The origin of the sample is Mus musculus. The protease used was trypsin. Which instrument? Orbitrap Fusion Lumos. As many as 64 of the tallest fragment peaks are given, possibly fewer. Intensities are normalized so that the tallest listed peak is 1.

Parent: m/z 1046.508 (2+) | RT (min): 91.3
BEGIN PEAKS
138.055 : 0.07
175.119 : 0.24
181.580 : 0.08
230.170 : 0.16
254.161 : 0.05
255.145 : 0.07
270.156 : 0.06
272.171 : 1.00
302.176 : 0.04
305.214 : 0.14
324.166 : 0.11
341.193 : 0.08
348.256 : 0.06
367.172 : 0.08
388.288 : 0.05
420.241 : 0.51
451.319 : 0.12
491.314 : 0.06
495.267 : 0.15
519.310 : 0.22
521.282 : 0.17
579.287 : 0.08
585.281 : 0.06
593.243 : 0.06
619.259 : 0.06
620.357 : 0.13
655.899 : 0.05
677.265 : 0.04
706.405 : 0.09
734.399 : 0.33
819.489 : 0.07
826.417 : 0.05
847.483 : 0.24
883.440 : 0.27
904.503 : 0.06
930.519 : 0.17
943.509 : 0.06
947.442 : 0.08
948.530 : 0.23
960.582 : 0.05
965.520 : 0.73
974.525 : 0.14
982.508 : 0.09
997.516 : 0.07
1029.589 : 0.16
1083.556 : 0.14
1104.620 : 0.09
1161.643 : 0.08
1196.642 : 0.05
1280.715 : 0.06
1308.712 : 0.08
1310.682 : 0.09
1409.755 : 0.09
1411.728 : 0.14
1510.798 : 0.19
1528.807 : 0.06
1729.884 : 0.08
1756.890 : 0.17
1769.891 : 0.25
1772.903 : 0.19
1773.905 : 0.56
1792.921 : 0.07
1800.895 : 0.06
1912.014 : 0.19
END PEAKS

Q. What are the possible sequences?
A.
1. (+304.21)-DVTNLTVGGFTPM(+15.99)S(+79.97)PR (99%)

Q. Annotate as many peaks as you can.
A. y1+ +R = 175.119, y2+ +P = 272.171, b1+ +(+304.21)-D = 420.241, b2+ +V = 519.310, b3+ +T = 620.357, b4+ +N = 734.399, b5+ +L = 847.483, b6+ +T = 948.530, b8+ +VG = 1104.620, b9+ +G = 1161.643, b10+ +F = 1308.712, b11+ +T = 1409.755, y2-H2O+ = 254.161, y2-NH3+ = 255.145, y3-H3PO4+ = 341.193, y5-H3PO4+ = 585.281, y5-CH4SO+ = 619.259, y9-H3PO4+ = 947.442, b6-H2O+ = 930.519, b7-H2O+ = 1029.589, a2+ = 491.314, a4+ = 706.405, a5+ = 819.489, a10+ = 1280.715, precursor-H3PO4++ = 997.516, tag ion = 305.214

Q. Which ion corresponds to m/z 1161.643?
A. Peak m/z 1161.643 -> b9+: the first 9 residues (DVTNLTVGG), charge 1+.

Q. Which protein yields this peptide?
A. Transcription elongation factor SPT5 (Supt5h, O55201), residues 651 to 666.